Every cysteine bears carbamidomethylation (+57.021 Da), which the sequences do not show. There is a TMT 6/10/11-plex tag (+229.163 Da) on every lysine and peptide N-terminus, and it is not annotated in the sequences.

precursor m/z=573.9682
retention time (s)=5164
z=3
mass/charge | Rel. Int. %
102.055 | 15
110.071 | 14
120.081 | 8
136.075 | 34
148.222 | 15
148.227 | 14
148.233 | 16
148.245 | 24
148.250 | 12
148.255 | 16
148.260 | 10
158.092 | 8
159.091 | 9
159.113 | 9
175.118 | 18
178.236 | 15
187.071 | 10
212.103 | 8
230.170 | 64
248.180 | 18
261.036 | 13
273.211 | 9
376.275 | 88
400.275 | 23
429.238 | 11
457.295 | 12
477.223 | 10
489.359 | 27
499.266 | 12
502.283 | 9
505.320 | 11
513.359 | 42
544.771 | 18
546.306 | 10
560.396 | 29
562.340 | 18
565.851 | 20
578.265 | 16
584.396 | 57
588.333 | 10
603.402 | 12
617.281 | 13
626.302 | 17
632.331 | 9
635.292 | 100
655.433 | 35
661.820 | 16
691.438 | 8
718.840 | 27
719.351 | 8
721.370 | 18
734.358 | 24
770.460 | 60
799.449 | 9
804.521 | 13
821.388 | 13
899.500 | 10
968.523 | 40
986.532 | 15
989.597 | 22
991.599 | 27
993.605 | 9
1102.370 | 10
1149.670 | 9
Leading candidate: GILAADESVGTMGNR, high, 99%
Modified residues: only the fixed ones | Elemental formula: C68[13C]4H123N20[15N]O25S | Monoisotopic mass: 1718.8824 Da | Explained intensity: 43% | Bonds covered: 11 of 14 | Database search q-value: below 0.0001
Interpreted peaks:
y6: 635.292
intact tag: 230.170
b6: 770.460
b4: 584.396
b3: 513.359
b8-H2O: 968.523
b5: 655.433
y7: 734.358
b2: 400.275
y1: 175.118
y5: 578.265
b8: 986.532
E immonium: 102.055
y6-H2O: 617.281
y8: 821.388
y4: 477.223
b7: 899.500
y1-NH3: 158.092

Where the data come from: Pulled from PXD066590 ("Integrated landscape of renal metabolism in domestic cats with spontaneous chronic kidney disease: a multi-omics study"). This one is from Felis catus. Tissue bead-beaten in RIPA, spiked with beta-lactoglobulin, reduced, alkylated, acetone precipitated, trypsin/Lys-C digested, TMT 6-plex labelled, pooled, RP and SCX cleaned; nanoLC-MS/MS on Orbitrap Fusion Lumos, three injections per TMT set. Enzyme: trypsin. Instrument of acquisition: Orbitrap Fusion Lumos.